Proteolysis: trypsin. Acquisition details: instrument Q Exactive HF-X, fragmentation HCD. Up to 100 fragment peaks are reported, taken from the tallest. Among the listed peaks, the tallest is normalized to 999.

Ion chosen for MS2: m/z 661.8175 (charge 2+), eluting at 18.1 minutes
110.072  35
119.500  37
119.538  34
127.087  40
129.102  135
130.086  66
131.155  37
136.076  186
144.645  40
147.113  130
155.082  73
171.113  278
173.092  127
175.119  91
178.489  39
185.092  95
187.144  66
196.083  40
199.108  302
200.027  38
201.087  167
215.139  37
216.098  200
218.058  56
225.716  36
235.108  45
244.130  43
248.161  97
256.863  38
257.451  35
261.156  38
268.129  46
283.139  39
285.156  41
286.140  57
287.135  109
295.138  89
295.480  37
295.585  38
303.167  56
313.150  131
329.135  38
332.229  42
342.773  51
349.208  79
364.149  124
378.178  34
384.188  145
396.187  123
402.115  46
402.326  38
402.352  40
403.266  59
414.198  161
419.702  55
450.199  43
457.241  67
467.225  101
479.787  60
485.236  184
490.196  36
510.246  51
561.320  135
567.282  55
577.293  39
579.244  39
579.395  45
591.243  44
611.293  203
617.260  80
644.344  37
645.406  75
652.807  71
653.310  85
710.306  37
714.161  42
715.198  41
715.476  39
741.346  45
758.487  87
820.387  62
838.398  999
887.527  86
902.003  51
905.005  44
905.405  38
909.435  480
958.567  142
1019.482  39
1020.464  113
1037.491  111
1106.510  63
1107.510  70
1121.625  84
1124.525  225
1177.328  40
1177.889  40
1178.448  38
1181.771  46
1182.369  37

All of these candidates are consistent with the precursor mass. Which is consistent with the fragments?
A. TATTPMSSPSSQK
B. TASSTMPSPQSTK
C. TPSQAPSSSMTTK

Option C. The b and y ions that match come to 3 for A, 5 for B and 15 for C.

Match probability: 0.99
What each peak is: 129.102 -> y1-H2O+ | 130.086 -> y1-NH3+ | 147.113 -> y1+ | 171.113 -> a2+ | 185.092 -> int. PS | 199.108 -> b2+ | 216.098 -> int. SQ | 248.161 -> y2+ | 268.129 -> b3-H2O+ | 286.140 -> b3+ | 287.135 -> int. SQA | 295.138 -> int. PSQ-H2O | 313.150 -> int. PSQ | 349.208 -> y3+ | 384.188 -> int. PSQA | 396.187 -> b4-H2O+ | 414.198 -> b4+ | 419.702 -> y8++ | 457.241 -> a5+ | 467.225 -> b5-H2O+ | 485.236 -> b5+ | 490.196 -> int. PSSSM | 510.246 -> y10-H2O++ | 567.282 -> y5+ | 591.243 -> int. PSSSMT | 611.293 -> y12++ | 652.807 -> prec-H2O++ | 653.310 -> prec-NH3++ | 741.346 -> y7+ | 820.387 -> y8-H2O+ | 838.398 -> y8+ | 909.435 -> y9+ | 1019.482 -> y10-H2O+ | 1020.464 -> y10-NH3+ | 1037.491 -> y10+ | 1106.510 -> y11-H2O+ | 1107.510 -> y11-H2O+ isotope | 1124.525 -> y11+